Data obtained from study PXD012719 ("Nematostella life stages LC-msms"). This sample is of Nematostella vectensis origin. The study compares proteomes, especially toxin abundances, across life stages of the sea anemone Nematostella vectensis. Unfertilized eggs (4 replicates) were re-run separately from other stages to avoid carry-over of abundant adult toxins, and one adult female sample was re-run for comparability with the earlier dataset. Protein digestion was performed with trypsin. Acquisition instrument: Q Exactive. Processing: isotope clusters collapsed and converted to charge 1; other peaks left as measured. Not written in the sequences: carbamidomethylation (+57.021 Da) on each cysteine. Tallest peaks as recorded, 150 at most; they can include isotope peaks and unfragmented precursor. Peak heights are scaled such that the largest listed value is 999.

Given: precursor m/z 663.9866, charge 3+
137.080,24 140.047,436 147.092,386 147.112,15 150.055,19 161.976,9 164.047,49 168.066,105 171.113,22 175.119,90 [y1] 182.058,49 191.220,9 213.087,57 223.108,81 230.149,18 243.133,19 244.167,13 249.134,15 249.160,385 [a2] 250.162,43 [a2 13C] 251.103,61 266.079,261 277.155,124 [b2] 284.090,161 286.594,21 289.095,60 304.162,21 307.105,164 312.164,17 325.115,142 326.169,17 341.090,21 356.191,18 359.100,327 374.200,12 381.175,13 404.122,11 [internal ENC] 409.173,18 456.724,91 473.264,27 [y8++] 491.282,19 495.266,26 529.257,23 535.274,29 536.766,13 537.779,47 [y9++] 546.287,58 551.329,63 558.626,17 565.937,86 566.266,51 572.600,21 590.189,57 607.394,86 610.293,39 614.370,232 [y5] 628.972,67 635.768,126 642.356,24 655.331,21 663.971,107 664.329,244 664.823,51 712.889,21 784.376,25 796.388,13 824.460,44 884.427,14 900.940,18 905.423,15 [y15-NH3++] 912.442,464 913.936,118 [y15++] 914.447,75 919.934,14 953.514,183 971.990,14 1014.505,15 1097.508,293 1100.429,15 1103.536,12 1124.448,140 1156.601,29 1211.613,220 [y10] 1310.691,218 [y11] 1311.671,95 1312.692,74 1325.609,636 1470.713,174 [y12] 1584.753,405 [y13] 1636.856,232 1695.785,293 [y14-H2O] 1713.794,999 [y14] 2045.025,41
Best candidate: YLENCVHETTEPSVRR 99%
Modified residues: only the fixed ones | Share of listed intensity explained: 35% | Bonds covered: 10 of 15 | Protein match: Uncharacterized protein (NEMVEDRAFT_v1g243071, A7S5U8) | Residues: 193-208 | Species: Nematostella vectensis | Residues the ladder does not order: T9-E11, P12-R15